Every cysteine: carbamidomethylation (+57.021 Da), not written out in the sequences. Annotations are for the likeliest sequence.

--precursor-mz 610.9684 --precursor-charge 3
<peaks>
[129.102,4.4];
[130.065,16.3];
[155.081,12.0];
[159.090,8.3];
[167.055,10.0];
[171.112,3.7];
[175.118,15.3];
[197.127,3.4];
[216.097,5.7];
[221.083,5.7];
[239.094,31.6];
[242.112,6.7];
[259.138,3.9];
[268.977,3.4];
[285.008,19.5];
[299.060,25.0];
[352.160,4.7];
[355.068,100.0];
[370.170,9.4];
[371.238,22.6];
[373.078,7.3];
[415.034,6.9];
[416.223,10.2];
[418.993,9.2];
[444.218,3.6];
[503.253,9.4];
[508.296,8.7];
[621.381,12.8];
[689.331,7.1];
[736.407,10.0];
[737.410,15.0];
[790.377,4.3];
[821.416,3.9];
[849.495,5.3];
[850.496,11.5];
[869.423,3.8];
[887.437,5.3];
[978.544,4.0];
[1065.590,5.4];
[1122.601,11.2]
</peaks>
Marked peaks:
175.118	y1
416.223	y4
503.253	y5
689.331	y6
790.377	y7
887.437	y8
444.218	y8 2+
869.423	y8-H2O
197.127	b2-H2O
159.090	Imm-W
Top candidate: LTTNAAGDLSPTWSPSGR
Estimated confidence: 0.90
Calculated mass: 1829.8908 Da
Mass error: -4.0 ppm
Bonds covered: 6 of 17
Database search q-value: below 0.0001

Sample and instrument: The sample was sourced from Nitrospira moscoviensis. Recorded for this sample: run type: fraction series; strain: M-1; genome: NZ_CP011801.1; material: cells; medium: NOB mineral salts medium with nitrite; setting: membrane bioreactor, steady state; extract: soluble protein fraction, high pH reversed-phase fractionated; fraction: high pH fraction 6. Peptides were generated by digestion with trypsin. MS/MS acquired on Q Exactive.